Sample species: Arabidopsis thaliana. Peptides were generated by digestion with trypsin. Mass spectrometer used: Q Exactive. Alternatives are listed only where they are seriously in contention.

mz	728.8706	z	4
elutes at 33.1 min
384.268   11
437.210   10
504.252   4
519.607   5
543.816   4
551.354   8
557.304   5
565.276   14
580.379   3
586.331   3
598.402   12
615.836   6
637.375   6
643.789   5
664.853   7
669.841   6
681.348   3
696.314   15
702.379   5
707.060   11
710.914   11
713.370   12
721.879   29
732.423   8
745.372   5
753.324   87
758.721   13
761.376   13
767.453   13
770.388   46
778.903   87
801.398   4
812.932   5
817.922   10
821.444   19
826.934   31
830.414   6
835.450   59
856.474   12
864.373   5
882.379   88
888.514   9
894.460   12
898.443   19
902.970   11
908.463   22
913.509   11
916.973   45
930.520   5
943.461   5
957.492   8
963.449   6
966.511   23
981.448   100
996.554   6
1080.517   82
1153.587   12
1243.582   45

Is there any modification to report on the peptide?
No modification to report.

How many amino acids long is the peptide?
A total of 26 residues.

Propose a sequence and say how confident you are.
* KGVVTLEEGKSAENNLYVVEGMQFDR	almost certain, 99%

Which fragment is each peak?
384.268 b4 | 437.210 y3 | 519.607 b15(3+) | 557.304 b16(3+) | 565.276 y4 | 580.379 b6-18 | 598.402 b6 | 664.853 b13(2+) | 669.841 y11-18(2+) | 696.314 y5 | 713.370 b14-17(2+) | 721.879 b14(2+) | 753.324 y6 | 770.388 b15-17(2+) | 778.903 b15(2+) | 826.934 b16-17(2+) | 835.450 b16(2+) | 856.474 b8 | 864.373 y7-18 | 882.379 y7 | 908.463 b17-17(2+) | 913.509 b9 | 916.973 b17(2+) | 957.492 b18-18(2+) | 963.449 y8-18 | 966.511 b18(2+) | 981.448 y8 | 1080.517 y9 | 1243.582 y10